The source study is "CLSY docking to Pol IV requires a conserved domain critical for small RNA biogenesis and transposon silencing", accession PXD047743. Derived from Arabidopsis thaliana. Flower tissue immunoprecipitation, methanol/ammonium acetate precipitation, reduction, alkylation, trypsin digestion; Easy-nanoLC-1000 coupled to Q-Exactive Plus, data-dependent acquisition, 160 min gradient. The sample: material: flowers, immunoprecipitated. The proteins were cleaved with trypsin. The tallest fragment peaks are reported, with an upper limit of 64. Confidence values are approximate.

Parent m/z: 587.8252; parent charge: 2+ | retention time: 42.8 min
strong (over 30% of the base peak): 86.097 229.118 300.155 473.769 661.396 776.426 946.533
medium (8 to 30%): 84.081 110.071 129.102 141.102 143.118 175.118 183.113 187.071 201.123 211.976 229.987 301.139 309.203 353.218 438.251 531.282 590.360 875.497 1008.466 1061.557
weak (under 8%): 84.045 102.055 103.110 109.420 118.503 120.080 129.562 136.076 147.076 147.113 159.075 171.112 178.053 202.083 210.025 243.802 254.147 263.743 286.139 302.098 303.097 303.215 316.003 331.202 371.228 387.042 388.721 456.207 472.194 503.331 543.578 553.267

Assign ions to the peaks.
K-NH3 immonium = 84.081; L/I immonium = 86.097; int AV-CO = 143.118; int AS = 159.075; int AV = 171.112; y1 = 175.118; int DA = 187.071; a2 = 201.123; b2 = 229.118; int DAV = 286.139; b3 = 300.155; y2 = 303.215; y6(2+) = 331.202; y7(2+) = 388.721; y8(2+) = 438.251; y9(2+) = 473.769; y4 = 503.331; y10(2+) = 531.282; y5 = 590.360; y6 = 661.396; y7 = 776.426; y8 = 875.497; y9 = 946.533; y10 = 1061.557

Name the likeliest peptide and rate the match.
#1 IDAVDASTVKR, 99%

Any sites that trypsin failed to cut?
After K10; 1 in total.